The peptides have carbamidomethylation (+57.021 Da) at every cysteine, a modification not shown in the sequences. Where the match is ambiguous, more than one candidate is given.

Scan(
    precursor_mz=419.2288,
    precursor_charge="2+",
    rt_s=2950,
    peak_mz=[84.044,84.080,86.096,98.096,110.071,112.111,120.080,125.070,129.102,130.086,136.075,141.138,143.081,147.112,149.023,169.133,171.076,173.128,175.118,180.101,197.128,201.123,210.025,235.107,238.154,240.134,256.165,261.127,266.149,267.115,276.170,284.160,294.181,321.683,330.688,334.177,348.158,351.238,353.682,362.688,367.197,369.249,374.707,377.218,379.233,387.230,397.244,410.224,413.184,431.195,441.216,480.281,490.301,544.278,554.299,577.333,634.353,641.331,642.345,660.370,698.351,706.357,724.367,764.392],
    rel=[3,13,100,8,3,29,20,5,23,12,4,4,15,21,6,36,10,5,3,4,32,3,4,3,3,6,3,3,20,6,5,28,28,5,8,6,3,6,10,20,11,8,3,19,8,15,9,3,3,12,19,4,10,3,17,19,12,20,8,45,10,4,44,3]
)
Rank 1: [+26.0157]-IGSLM[+15.9949]FK
ID confidence: tentative, 40%
Observed mass: 836.443 Da
Fragment annotation: 147.112 -> y1, 294.181 -> y2, 441.216 -> y3, 554.299 -> y4, 641.331 -> y5, 698.351 -> y6, 197.128 -> b2, 284.160 -> b3, 397.244 -> b4, 544.278 -> b5, 129.102 -> y1-H2O, 130.086 -> y1-NH3, 276.170 -> y2-H2O, 377.218 -> y3-CH4SO, 490.301 -> y4-CH4SO, 577.333 -> y5-CH4SO, 634.353 -> y6-CH4SO, 266.149 -> b3-H2O, 379.233 -> b4-H2O, 480.281 -> b5-CH4SO, 112.111 -> a1, 169.133 -> a2, 256.165 -> a3, 369.249 -> a4, 387.230 -> precursor-CH4SO++, 410.224 -> precursor-H2O++, 173.128 -> int. SL-CO, 201.123 -> int. SL, 261.127 -> int. LM[+15.9949], 348.158 -> int. SLM[+15.9949], 84.080 -> immonium K-NH3, 86.096 -> immonium L/I, 120.080 -> immonium F

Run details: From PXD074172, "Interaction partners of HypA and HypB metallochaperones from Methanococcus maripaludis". The analysed material came from Methanococcus maripaludis. Digestion protease: trypsin. MS used: Orbitrap Fusion Lumos.